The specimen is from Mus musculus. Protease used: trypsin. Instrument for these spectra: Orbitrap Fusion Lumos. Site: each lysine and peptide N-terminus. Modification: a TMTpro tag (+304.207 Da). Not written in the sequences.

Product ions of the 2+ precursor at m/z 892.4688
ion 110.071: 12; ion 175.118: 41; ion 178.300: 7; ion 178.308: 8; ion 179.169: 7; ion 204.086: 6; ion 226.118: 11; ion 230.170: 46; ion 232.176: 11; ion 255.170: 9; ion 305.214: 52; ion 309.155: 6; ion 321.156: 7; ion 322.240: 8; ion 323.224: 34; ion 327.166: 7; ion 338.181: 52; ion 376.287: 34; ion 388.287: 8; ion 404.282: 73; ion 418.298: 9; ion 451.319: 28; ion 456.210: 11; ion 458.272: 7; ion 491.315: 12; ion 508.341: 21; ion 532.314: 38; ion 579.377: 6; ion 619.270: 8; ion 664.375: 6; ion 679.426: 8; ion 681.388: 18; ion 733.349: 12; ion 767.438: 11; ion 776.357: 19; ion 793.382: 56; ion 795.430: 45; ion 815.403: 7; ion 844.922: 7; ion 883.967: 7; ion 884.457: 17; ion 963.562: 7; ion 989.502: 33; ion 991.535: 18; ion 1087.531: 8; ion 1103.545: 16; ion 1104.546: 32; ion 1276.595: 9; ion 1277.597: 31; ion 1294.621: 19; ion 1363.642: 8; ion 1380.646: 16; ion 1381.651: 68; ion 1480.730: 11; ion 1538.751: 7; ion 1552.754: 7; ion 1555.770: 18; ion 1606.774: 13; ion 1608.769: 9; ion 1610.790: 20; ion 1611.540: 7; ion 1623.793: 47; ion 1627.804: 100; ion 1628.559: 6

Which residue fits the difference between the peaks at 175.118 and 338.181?
The separation is 163.063, consistent with tyrosine (Y) at residue mass 163.063.

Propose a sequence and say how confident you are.
VSW(+3.99)NPVPGATEYR
Probability correct: 0.90
Competing matches: none found

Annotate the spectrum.
175.118 → y1
338.181 → y2
793.382 → y7
989.502 → y9
1103.545 → y10
1380.646 → y12
404.282 → b1
491.315 → b2
681.388 → b3
795.430 → b4
321.156 → y2-17
776.357 → y7-17
1276.595 → y11-17
376.287 → a1
767.438 → a4
226.118 → internal PGA
327.166 → internal PGAT
456.210 → internal PGATE
619.270 → internal PGATEY
305.214 → whole tag

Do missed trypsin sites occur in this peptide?
Count: 0.

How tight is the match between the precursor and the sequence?
Referenced to the computed m/z of 892.4685, the error is +0.3 ppm.

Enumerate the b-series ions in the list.
b1, b2, b3 and b4.

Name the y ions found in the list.
y1, y2, y7, y9, y10 and y12.